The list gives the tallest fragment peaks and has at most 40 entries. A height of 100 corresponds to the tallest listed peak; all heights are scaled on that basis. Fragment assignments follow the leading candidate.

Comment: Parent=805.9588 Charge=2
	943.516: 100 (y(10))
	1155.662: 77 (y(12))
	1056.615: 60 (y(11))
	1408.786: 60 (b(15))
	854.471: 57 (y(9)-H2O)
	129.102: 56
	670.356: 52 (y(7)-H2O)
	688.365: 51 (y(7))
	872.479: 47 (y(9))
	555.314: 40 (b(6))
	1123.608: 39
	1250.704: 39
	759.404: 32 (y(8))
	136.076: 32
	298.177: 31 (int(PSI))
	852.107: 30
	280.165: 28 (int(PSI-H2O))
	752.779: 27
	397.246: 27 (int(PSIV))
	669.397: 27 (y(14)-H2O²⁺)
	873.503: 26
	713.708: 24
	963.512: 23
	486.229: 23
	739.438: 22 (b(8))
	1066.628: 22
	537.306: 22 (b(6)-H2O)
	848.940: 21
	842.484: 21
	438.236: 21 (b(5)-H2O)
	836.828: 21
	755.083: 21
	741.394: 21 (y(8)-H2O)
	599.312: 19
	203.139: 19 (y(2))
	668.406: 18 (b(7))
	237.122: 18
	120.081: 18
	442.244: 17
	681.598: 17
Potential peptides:
1) ASPSIVIALAGNKADLA (0.90)
Molecular formula: C71H123N19O23
Calculated mass: 1609.9039 Da
Organism: Homo sapiens
Order not shown by the fragments: A1-I5, G11-D15, L16-A17

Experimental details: Sample from Homo sapiens. Conditions of this sample: strain: C1R.B*07:02; material: B-lymphoblastoid cells; genotype: transfected with HLA-B*07:02; treatment: uninfected; extract: HLA class I peptides immunopurified with W6/32 antibody; fraction: pool 6. Was there a digestion step? No, the peptides were measured without protease treatment. Measured on Q Exactive.